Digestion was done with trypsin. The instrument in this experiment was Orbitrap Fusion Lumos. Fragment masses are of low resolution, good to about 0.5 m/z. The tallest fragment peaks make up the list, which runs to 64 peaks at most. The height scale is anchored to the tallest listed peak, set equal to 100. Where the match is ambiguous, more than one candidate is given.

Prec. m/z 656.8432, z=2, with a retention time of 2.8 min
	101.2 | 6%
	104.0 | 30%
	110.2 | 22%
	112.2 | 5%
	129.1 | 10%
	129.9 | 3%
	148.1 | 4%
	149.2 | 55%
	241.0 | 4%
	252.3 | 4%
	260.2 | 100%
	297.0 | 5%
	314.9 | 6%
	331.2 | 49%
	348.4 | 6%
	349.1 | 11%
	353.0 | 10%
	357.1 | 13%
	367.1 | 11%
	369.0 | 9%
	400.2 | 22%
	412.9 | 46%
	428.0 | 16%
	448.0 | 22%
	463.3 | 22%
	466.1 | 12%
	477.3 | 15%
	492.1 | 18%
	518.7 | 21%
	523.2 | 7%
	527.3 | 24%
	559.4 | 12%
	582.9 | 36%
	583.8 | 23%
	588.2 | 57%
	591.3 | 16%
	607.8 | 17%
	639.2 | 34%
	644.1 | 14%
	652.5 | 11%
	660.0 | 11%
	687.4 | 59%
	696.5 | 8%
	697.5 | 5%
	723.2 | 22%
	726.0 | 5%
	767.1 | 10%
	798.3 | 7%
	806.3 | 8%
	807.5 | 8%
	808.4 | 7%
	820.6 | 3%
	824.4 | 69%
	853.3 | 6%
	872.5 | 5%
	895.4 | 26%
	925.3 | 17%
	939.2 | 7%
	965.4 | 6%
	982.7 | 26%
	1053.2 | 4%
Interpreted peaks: 588.2 [y5] | 687.4 [y6] | 824.4 [y7] | 412.9 [y7^2+] | 895.4 [y8] | 527.3 [y10^2+] | 591.3 [y11^2+] | 260.2 [b2] | 129.1 [y1-18] | 806.3 [y7-18] | 807.5 [y7-17] | 400.2 [b4-18] | 331.2 [y3 or b3] | 492.1 [y9^2+ or b9^2+] | 982.7 [y9 or b9] | 110.2 [imm(H)]
Proposed sequence: MQASAHVTRPSK [0.99]
Modified residues: none; Elemental formula: C54H93N19O17S; Intensity explained: 50%; Bond coverage: 6 of 11; Neutral mass: 1311.672 Da; Order taken from the database: A3-S4, T8-K12